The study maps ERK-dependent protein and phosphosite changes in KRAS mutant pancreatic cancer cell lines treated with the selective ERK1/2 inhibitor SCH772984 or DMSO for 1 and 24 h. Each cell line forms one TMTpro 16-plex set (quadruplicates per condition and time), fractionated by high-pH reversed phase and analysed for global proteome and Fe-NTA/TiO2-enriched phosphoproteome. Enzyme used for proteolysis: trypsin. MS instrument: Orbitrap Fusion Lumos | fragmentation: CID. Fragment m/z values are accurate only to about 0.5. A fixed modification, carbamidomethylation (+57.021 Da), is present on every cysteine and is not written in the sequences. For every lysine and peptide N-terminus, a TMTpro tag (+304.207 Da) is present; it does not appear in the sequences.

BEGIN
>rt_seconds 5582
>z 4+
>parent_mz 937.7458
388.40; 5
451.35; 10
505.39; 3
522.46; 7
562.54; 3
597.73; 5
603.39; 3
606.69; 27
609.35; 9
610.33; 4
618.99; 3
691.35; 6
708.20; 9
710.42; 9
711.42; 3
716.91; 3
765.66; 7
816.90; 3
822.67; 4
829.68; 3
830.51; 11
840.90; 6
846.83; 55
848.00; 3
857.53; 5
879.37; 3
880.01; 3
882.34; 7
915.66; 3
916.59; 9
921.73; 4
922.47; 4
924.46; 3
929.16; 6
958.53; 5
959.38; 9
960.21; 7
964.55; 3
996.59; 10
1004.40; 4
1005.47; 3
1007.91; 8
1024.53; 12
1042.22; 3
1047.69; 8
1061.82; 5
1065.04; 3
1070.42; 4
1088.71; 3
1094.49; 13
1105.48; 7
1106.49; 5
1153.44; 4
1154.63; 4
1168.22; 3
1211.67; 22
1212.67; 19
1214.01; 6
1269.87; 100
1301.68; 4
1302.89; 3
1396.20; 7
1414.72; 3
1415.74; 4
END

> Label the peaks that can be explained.
  451.35 y1 +K
  522.46 y2 +A
  609.35 y3 +S
  710.42 y4 +T
  857.53 y5 +F
  958.53 y6 +T
  1211.67 y9 +PGV
  606.69 y9++
  959.38 y13++
  691.35 b3 +AEW
  1004.40 b6 +PSE
  1105.48 b7 +T
  1301.68 b9 +PV
  1414.72 b10 +L
  1024.53 b15++
  610.33 y3 13C
  711.42 y4 13C
  1005.47 b6 13C
  1106.49 b7 13C
  1212.67 y9 13C

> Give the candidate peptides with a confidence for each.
{"AEWPSETPVLCQQCGGKPGVTFTSAK": "99%"}

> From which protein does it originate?
(E3-independent) E2 ubiquitin-conjugating enzyme (UBE2O, Q9C0C9), residues 900 to 925.